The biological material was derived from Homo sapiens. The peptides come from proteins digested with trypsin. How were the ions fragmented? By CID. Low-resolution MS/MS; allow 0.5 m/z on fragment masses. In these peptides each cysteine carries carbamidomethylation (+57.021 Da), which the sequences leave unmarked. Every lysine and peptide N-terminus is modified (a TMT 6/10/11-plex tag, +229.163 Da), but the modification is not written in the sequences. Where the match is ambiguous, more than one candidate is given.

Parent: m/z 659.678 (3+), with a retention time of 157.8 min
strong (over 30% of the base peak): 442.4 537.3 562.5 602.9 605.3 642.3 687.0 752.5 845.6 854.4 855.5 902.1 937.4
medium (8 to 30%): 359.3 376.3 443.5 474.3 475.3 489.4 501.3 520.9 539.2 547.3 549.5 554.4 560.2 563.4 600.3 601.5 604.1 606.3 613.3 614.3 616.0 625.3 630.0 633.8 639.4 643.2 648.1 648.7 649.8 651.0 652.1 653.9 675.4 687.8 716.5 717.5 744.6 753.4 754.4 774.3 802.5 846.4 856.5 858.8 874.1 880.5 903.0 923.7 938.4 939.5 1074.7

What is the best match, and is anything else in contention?
IVPEGEWGQFMDALR (very high)

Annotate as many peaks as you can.
  359.3 y(3)
  442.4 b(2)
  443.5 b(2) isotope
  474.3 y(4)
  520.9 b(7)++
  549.5 b(8)++
  562.5 y(9)++
  605.3 y(5)
  606.3 y(5) isotope
  613.3 b(9)++
  653.9 prec-H2O+++
  687.0 b(10)++
  752.5 b(11)++ or y(6)
  845.6 b(13)++
  854.4 b(6)
  855.5 b(6) isotope
  880.5 y(7)
  902.1 b(14)++
  937.4 y(8)
  938.4 y(8) isotope

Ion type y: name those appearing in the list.
y3, y4, y5, y7, y8 and y9.

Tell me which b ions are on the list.
b2, b6, b7, b8, b9, b10, b13 and b14.